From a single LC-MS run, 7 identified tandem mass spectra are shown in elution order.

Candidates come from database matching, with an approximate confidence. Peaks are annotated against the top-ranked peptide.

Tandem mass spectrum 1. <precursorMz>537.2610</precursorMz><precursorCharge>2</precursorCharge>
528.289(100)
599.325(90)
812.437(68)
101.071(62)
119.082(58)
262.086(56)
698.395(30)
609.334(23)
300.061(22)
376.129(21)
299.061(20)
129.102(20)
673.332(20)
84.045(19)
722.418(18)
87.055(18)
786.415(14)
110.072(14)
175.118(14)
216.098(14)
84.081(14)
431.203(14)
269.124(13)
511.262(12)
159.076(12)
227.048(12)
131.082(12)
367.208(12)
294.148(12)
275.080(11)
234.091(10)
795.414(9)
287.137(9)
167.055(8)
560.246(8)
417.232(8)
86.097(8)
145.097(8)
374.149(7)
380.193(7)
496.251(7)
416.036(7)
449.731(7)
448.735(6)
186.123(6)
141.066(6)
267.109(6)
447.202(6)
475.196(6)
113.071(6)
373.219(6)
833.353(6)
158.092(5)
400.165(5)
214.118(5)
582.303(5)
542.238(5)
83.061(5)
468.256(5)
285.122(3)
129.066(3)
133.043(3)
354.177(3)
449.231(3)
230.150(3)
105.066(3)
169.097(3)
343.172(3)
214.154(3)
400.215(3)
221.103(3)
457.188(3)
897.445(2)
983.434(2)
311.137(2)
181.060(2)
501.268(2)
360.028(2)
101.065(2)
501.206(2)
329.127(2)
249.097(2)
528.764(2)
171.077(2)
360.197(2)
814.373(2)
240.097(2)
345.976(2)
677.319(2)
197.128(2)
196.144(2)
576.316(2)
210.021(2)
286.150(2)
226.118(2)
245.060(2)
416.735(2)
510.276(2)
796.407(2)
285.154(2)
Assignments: [(528.29, "y5"), (599.33, "y6"), (812.44, "y8"), (101.07, "Q immonium"), (262.09, "b2"), (698.40, "y7"), (376.13, "b3"), (84.05, "Q-NH3 immonium"), (87.06, "N immonium"), (175.12, "y1"), (511.26, "y5-NH3"), (234.09, "a2"), (795.41, "y8-NH3"), (374.15, "internal C(cam)NV"), (447.20, "a4"), (475.20, "b4"), (158.09, "y1-NH3"), (582.30, "y6-NH3"), (133.04, "C(cam) immonium"), (354.18, "internal PAGQ"), (343.17, "y3-NH3"), (457.19, "b4-H2O"), (360.20, "y3"), (286.15, "y2-NH3"), (226.12, "internal PAG"), (285.15, "internal NVA")]
Possible identities:
1. TC(cam)NVAPAGQR (confidence 99%)
Molecular formula: C42H72N16O15S; Precursor error: -0.9 ppm; Bond coverage: 6 of 9; Measured neutral mass: 1072.507 Da

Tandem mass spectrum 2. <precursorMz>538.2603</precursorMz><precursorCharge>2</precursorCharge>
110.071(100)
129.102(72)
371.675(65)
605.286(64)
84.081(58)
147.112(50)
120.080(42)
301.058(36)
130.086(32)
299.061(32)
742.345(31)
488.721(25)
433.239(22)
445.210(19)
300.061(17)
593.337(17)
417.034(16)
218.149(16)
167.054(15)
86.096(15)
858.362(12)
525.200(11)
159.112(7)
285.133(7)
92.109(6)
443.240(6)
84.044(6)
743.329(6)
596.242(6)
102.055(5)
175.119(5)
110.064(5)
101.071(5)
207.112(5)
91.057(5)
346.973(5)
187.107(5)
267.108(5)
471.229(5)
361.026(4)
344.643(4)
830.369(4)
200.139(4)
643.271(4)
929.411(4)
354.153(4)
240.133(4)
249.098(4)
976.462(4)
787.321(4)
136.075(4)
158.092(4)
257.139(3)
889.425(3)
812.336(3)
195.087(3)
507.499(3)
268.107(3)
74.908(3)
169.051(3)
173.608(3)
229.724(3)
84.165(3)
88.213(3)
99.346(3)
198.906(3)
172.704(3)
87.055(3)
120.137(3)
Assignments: [(110.07, "H immonium"), (129.10, "y1-H2O"), (371.68, "y8++"), (605.29, "y7"), (84.08, "K-NH3 immonium"), (147.11, "y1"), (120.08, "F immonium"), (130.09, "y1-NH3"), (742.35, "y8"), (488.72, "y10++"), (433.24, "y5"), (445.21, "y9++"), (218.15, "y2"), (858.36, "b9"), (159.11, "a2"), (285.13, "internal FH"), (443.24, "a4"), (187.11, "b2"), (471.23, "b4"), (200.14, "y2-H2O"), (643.27, "b6"), (929.41, "b10"), (257.14, "internal FH-CO"), (889.43, "y9"), (195.09, "internal HG")]
Possible identities:
1. VSFHGDSGAAK (confidence 99%)
Molecular formula: C46H70N14O16; Precursor error: -3.1 ppm; Bond coverage: 7 of 10; Measured neutral mass: 1074.506 Da

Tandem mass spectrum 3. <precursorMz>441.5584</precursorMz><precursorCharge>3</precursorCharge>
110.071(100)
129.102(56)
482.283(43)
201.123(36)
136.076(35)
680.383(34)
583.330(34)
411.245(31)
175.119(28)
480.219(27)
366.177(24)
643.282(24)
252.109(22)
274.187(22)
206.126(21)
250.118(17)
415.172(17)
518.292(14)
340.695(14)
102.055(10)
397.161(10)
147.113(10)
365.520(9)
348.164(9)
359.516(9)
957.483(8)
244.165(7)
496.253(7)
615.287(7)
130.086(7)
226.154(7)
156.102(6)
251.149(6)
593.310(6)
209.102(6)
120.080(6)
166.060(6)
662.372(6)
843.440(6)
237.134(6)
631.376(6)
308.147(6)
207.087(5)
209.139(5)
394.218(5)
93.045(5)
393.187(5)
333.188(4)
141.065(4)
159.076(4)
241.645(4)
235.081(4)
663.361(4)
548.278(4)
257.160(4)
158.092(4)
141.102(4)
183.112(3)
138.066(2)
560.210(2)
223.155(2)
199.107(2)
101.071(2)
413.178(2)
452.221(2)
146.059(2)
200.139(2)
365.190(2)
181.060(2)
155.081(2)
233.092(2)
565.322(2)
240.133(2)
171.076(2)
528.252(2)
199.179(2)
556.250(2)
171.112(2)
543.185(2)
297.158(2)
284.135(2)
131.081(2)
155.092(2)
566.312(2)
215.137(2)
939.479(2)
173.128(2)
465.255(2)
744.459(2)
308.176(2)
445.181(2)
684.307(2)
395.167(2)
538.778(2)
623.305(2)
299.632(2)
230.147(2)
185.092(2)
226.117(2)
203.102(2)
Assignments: [(110.07, "H immonium"), (482.28, "y4"), (201.12, "a2"), (136.08, "Y immonium"), (680.38, "y6"), (583.33, "y5"), (411.25, "y3"), (175.12, "y1"), (480.22, "b4"), (366.18, "b3"), (643.28, "b5"), (252.11, "internal HN"), (274.19, "y2"), (206.13, "y3++"), (415.17, "internal HNY"), (340.70, "y6++"), (365.52, "y9+++"), (348.16, "b3-H2O"), (957.48, "y8"), (615.29, "a5"), (251.15, "internal IH"), (209.10, "internal AH"), (662.37, "y6-H2O"), (843.44, "y7"), (237.13, "internal HV"), (209.14, "internal HV-CO"), (394.22, "y3-NH3"), (241.65, "y4++"), (663.36, "y6-NH3"), (257.16, "y2-NH3"), (158.09, "y1-NH3"), (223.16, "internal IH-CO"), (199.11, "internal PT"), (452.22, "a4"), (365.19, "internal IHN"), (565.32, "y5-H2O"), (528.25, "internal IHNY"), (171.11, "internal PT-CO"), (939.48, "y8-H2O"), (465.26, "y4-NH3")]
Possible identities:
1. DIHNYPTAHVR (confidence 99%)
Molecular formula: C58H87N19O17; Precursor error: +0.5 ppm; Bond coverage: 9 of 10; Measured neutral mass: 1321.653 Da

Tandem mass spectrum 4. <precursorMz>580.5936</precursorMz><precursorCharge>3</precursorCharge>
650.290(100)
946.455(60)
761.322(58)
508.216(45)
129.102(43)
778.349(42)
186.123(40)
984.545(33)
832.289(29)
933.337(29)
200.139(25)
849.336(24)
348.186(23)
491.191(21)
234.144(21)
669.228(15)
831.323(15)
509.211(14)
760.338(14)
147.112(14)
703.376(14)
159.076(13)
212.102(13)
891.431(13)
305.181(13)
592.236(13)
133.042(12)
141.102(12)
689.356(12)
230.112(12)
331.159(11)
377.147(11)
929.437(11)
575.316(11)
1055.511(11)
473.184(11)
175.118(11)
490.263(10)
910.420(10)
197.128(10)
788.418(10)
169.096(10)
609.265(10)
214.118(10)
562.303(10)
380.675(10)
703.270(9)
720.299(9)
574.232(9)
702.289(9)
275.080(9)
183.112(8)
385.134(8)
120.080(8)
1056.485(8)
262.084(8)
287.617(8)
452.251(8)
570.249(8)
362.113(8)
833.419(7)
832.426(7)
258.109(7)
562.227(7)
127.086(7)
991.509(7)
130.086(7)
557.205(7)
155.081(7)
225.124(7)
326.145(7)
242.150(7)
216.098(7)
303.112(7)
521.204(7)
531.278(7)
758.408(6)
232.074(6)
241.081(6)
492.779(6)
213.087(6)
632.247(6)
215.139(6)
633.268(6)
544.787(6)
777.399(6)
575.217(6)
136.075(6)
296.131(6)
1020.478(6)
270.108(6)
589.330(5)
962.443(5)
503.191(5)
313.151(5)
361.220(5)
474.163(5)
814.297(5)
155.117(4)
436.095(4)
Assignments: [(650.29, "y6"), (761.32, "y7-NH3"), (508.22, "y4"), (129.10, "y1-H2O"), (778.35, "y7"), (849.34, "b8"), (348.19, "y3"), (491.19, "b5"), (234.14, "y2"), (831.32, "b8-H2O"), (760.34, "y7-H2O"), (147.11, "y1"), (159.08, "b2"), (212.10, "b3-H2O"), (891.43, "y8"), (592.24, "b6"), (133.04, "C(cam) immonium"), (230.11, "b3"), (331.16, "y3-NH3"), (377.15, "b4"), (473.18, "b5-H2O"), (380.68, "y7-H2O++"), (703.27, "b7-NH3"), (720.30, "b7"), (574.23, "b6-H2O"), (702.29, "b7-H2O"), (275.08, "internal C(cam)N"), (262.08, "internal M(ox)N"), (362.11, "internal C(cam)NS"), (258.11, "internal QE"), (562.23, "y5-NH3"), (130.09, "y1-NH3"), (242.15, "internal LQ"), (216.10, "internal NT"), (303.11, "internal AAC(cam)"), (232.07, "internal AC(cam)"), (633.27, "y6-NH3"), (575.22, "b6-NH3"), (1020.48, "y9"), (313.15, "b4-CH4SO"), (474.16, "b5-NH3")]
Possible identities:
1. ASAM(ox)NTQELQAAC(cam)NSK (confidence 99%)
Molecular formula: C67H114N22O28S2; Precursor error: -1.4 ppm; Bond coverage: 13 of 15; Measured neutral mass: 1738.759 Da

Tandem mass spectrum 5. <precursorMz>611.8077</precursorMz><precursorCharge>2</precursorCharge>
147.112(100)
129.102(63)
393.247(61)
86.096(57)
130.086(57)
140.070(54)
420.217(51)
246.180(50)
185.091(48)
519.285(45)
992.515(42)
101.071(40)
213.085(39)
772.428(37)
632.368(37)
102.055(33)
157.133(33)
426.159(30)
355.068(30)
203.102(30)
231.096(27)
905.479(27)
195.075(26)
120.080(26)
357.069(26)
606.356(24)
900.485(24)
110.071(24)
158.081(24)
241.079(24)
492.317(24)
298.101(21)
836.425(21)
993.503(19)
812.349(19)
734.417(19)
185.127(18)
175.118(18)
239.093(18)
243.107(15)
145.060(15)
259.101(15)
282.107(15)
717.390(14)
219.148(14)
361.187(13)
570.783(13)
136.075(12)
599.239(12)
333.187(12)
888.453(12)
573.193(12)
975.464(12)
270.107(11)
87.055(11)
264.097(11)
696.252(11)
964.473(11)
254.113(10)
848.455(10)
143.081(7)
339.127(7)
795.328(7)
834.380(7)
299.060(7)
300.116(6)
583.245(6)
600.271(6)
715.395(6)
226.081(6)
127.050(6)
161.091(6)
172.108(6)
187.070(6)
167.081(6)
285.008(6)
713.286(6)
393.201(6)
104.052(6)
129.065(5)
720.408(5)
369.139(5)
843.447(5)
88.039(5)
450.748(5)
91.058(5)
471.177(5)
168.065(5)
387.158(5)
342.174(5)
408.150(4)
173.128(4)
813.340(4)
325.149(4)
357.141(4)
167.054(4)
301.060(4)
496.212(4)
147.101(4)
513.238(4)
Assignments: [(147.11, "y1"), (129.10, "y1-H2O"), (393.25, "y3"), (130.09, "y1-NH3"), (246.18, "y2"), (992.52, "y9"), (101.07, "Q immonium"), (213.09, "b2-H2O"), (102.06, "a1"), (203.10, "a2"), (231.10, "b2"), (905.48, "y8"), (120.08, "F immonium"), (606.36, "y5"), (492.32, "y4"), (812.35, "b8-H2O"), (734.42, "y6"), (259.10, "internal SGN"), (717.39, "y6-NH3"), (361.19, "internal NVF"), (599.24, "b6-H2O"), (888.45, "y8-NH3"), (87.06, "N immonium"), (848.46, "y7"), (300.12, "b3-H2O"), (713.29, "b7-H2O"), (471.18, "b5-H2O"), (387.16, "internal SGNQ"), (342.17, "internal QNV"), (813.34, "b8-NH3"), (357.14, "b4-H2O")]
Possible identities:
1. ETSGNQNVFVK (confidence 99%)
Molecular formula: C52H83N15O19; Precursor error: +1.5 ppm; Bond coverage: 9 of 10; Measured neutral mass: 1221.601 Da

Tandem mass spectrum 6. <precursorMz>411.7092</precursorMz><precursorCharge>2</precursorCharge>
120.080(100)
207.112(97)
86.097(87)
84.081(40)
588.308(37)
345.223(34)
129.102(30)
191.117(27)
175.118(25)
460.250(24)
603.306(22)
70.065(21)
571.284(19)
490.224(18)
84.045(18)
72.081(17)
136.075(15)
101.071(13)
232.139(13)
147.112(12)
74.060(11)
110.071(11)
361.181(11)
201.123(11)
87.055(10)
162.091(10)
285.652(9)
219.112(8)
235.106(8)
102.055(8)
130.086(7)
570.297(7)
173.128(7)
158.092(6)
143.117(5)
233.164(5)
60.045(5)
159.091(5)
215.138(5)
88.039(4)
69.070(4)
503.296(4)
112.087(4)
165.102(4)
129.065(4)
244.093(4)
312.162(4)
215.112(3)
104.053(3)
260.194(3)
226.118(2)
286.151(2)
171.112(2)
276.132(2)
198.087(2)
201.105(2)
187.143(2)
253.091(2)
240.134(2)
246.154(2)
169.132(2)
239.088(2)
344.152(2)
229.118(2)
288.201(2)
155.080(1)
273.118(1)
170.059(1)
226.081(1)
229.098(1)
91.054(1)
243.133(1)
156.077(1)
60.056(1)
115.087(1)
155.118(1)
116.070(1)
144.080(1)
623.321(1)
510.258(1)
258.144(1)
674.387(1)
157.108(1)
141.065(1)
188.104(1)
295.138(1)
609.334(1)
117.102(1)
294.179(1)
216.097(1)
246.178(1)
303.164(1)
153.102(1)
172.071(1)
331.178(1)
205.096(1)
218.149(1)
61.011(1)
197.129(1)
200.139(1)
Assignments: [(120.08, "F immonium"), (207.11, "a2"), (86.10, "L/I immonium"), (588.31, "y5"), (345.22, "y3"), (175.12, "y1"), (460.25, "y4"), (571.28, "y5-NH3"), (84.05, "Q-NH3 immonium"), (101.07, "Q immonium"), (232.14, "y2"), (201.12, "internal DL-CO"), (285.65, "y5-H2O++"), (235.11, "b2"), (570.30, "y5-H2O"), (158.09, "y1-NH3"), (143.12, "internal LG-CO"), (60.05, "a1"), (88.04, "D immonium"), (112.09, "R-NH3 immonium"), (244.09, "internal QD"), (215.11, "y2-NH3"), (171.11, "internal LG"), (276.13, "internal FQ"), (229.12, "internal DL"), (157.11, "y1-H2O"), (216.10, "internal QD-CO")]
Possible identities:
1. SFQDLGR (confidence 95%)
Molecular formula: C35H55N11O12; Precursor error: +0.8 ppm; Bond coverage: 5 of 6; Measured neutral mass: 821.404 Da

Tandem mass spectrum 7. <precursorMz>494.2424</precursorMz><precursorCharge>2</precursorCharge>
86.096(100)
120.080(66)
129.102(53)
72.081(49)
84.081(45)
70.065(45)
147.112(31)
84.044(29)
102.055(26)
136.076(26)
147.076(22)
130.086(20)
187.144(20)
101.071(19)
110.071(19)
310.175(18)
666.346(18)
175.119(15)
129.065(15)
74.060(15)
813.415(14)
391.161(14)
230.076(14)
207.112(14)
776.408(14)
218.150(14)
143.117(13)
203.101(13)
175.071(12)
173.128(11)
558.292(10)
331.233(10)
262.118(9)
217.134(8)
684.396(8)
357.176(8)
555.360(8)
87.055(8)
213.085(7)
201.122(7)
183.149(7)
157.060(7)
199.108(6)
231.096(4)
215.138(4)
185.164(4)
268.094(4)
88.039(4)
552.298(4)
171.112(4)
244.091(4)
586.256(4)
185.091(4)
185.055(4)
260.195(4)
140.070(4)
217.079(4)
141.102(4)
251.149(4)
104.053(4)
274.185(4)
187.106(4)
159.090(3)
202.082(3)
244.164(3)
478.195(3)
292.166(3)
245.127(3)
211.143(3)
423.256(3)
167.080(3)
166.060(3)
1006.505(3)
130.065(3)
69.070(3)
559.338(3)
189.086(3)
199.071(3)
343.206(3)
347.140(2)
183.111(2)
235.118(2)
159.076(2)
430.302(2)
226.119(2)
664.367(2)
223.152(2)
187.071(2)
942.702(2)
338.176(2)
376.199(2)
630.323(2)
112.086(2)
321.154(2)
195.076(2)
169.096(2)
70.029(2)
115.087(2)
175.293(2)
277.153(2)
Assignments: [(86.10, "L/I immonium"), (120.08, "F immonium"), (129.10, "y1-H2O"), (84.08, "K-NH3 immonium"), (147.11, "y1"), (84.04, "E-H2O immonium"), (102.06, "E immonium"), (136.08, "Y immonium"), (147.08, "a2"), (130.09, "y1-NH3"), (310.18, "y2"), (666.35, "y5"), (813.42, "y6"), (391.16, "internal FNE"), (175.07, "b2"), (357.18, "internal NEI"), (87.06, "N immonium"), (157.06, "b2-H2O"), (552.30, "y4"), (292.17, "y2-H2O"), (423.26, "y3")]
Possible identities:
1. SSFNEIYK (confidence 99%)
Molecular formula: C45H66N10O15; Precursor error: -0.7 ppm; Bond coverage: 6 of 7; Measured neutral mass: 986.470 Da

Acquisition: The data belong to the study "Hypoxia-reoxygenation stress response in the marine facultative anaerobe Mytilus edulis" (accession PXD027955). The biological material was derived from Mytilus edulis. The study tests how isolated mitochondria of the blue mussel respond to acute hypoxia-reoxygenation stress (10 min anoxia then 15 min reoxygenation) compared with normoxic controls. Enriched mitochondrial phosphoproteins were analysed by label-free LC-MS/MS in five biological replicates per condition. Sample details: material: digestive gland mitochondria; extract: phosphoprotein enrichment; treatment: normoxic control. The sample was digested using trypsin. Instrument for these spectra: Q Exactive.